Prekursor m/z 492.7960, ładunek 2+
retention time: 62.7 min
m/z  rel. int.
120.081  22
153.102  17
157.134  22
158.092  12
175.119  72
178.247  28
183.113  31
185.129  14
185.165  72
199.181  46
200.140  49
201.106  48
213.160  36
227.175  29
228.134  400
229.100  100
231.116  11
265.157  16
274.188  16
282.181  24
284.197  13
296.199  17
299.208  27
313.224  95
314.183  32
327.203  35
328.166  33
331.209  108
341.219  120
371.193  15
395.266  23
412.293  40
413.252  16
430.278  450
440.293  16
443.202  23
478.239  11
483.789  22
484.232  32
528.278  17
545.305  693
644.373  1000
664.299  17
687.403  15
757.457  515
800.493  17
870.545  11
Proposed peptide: GGLLVDVGVR
How sure: firm
Other candidates: none close
Modified residues: none
Mass error: +1.1 ppm
Matched intensity: 86%
Backbone bonds with an ion: 8 of 9
Order not fixed by the main ion series: none
Peak assignments: {"y1-NH3": 158.09, "y1": 175.12, "int(LV-CO)": 185.17, "int(LL-CO)": 199.18, "a3": 200.14, "int(LV)": 213.16, "int(LL)": 227.18, "b3": 228.13, "y2": 274.19, "int(GLL)": 284.20, "a4": 313.22, "y3-NH3": 314.18, "y3": 331.21, "b4": 341.22, "int(VDVG)": 371.19, "y4-NH3": 413.25, "y4": 430.28, "p-H2O^2": 483.79, "y5-NH3": 528.28, "y5": 545.31, "y6": 644.37, "y7": 757.46, "y8": 870.55}

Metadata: In terms of species, the sample is from Moorella thermoacetica ATCC 39073. Experimental condition: strain: ATCC 39073. Peptides were generated by digestion with trypsin. Mass spectrometer: Orbitrap Fusion Lumos. Fragmentation method: HCD.